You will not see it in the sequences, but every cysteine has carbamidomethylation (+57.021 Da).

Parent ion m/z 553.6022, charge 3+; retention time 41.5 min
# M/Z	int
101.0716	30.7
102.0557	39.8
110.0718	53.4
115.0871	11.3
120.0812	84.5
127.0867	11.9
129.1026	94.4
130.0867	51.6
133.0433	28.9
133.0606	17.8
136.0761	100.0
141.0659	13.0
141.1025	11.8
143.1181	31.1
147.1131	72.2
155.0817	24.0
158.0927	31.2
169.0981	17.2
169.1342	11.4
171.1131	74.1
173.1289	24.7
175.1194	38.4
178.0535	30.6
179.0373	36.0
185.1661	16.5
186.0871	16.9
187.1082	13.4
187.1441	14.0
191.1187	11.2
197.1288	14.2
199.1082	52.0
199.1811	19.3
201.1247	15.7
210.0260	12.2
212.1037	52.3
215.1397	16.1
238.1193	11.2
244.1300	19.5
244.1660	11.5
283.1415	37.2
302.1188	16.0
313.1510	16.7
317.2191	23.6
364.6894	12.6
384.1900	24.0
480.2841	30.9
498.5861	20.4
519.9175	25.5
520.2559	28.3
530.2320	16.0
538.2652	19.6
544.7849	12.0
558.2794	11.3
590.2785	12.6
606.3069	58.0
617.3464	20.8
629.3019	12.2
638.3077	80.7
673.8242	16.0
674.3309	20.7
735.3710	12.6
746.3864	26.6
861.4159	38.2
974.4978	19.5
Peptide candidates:
#1 TPNAPGM(ox)LDEHYGLK (prob. 98%)
Modified residues: oxidation on M7; Elemental formula: C72H111N19O24S; Calculated mass: 1657.7770 Da; Intensity explained: 67%; Bonds covered: 12 of 14; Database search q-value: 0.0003
What each peak is: 102.0557 (imm. E); 110.0718 (imm. H); 127.0867 (PG-28 internal); 129.1026 (y1-18); 130.0867 (y1-17); 136.0761 (imm. Y); 141.1025 (AP-28 internal); 147.1131 (y1); 155.0817 (PG internal); 158.0927 (NA-28 internal); 169.0981 (AP internal); 171.1131 (a2); 186.0871 (NA internal); 199.1082 (b2); 212.1037 (PN internal); 283.1415 (PNA internal); 302.1188 (PGM(ox) internal); 313.1510 (b3); 317.2191 (y3); 364.6894 (y6-18^2+); 384.1900 (b4); 480.2841 (y4); 519.9175 (y14^3+); 520.2559 (b6-18); 530.2320 (PGM(ox)LD internal); 538.2652 (b6); 606.3069 (y11-64^2+); 617.3464 (y5); 629.3019 (y11-18^2+); 638.3077 (y11^2+); 673.8242 (y12^2+); 674.3309 (y12^2+ 13C); 746.3864 (y6); 861.4159 (y7); 974.4978 (y8)

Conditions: Digestion was done with trypsin. The instrument in this experiment was Q Exactive; ions were fragmented by HCD.